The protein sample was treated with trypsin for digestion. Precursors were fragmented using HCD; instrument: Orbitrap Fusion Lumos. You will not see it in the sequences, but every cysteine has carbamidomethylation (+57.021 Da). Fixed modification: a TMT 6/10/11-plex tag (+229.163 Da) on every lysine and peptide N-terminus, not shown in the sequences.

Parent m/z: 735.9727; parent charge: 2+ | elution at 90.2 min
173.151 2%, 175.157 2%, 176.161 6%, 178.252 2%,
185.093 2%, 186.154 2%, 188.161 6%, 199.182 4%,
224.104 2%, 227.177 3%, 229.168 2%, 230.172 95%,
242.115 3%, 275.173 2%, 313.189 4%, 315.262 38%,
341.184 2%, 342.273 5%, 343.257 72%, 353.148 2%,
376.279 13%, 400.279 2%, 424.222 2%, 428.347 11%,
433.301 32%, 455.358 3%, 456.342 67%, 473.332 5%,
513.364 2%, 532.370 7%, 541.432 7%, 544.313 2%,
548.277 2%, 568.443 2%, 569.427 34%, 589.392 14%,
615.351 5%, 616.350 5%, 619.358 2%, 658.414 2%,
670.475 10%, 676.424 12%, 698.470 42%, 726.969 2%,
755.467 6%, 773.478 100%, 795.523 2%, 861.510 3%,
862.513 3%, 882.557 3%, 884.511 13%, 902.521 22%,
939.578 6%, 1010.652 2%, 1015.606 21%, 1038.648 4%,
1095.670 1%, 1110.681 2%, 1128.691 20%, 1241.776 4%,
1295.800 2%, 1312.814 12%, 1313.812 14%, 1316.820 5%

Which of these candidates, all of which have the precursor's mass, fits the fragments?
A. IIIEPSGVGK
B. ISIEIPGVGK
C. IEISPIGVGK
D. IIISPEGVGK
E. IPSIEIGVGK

Answer: A

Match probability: 0.99
Ion assignments: 185.093 -> int(PS); 199.182 -> int(II-CO); 224.104 -> int(PSG-H2O); 227.177 -> int(II); 230.172 -> whole tag; 242.115 -> int(PSG); 315.262 -> a(1)+; 341.184 -> int(PSGV); 343.257 -> b(1)+; 376.279 -> y(1)+; 428.347 -> a(2)+; 433.301 -> y(2)+; 456.342 -> b(2)+; 532.370 -> y(3)+; 541.432 -> a(3)+; 569.427 -> b(3)+; 589.392 -> y(4)+; 658.414 -> y(5)-H2O+; 670.475 -> a(4)+; 676.424 -> y(5)+; 698.470 -> b(4)+; 726.969 -> p-H2O++; 755.467 -> y(6)-H2O+; 773.478 -> y(6)+; 795.523 -> b(5)+; 882.557 -> b(6)+; 884.511 -> y(7)-H2O+; 902.521 -> y(7)+; 939.578 -> b(7)+; 1010.652 -> a(8)+; 1015.606 -> y(8)+; 1038.648 -> b(8)+; 1095.670 -> b(9)+; 1110.681 -> y(9)-H2O+; 1128.691 -> y(9)+